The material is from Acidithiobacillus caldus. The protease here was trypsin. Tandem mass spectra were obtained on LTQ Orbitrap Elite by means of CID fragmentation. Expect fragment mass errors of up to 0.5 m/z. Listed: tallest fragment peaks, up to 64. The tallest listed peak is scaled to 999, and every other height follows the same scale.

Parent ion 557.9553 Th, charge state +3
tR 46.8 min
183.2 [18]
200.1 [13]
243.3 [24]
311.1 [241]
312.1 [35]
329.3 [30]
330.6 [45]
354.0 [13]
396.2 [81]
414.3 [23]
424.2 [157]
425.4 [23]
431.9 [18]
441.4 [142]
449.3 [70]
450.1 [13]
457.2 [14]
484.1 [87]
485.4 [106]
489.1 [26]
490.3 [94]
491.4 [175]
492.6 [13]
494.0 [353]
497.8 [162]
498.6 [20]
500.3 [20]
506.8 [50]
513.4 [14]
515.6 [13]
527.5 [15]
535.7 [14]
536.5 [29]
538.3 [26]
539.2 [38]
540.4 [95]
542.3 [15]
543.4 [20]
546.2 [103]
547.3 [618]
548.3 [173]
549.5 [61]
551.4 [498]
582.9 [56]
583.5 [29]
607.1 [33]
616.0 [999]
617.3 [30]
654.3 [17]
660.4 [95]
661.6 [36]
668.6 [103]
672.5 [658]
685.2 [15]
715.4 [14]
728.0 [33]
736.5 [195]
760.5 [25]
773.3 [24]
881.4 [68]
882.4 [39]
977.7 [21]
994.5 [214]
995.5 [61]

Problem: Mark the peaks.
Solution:
311.1  b3-H2O
329.3  b3
424.2  b4-H2O
425.4  b4-H2O isotope
441.4  b8-H2O++
490.3  y3
491.4  y12+++
494.0  y8++
497.8  b9-H2O++
506.8  b9++
547.3  y4
548.3  y4 isotope
551.4  y9++
582.9  b11-H2O++
616.0  y10++
660.4  y5
661.6  y5 isotope
672.5  y11++
736.5  y12++
773.3  y6
881.4  b8-H2O
882.4  b8-H2O isotope
994.5  b9-H2O

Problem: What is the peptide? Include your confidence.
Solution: EAQLEDGRIIGWER (confidence 99%)

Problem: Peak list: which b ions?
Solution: b3 and b9.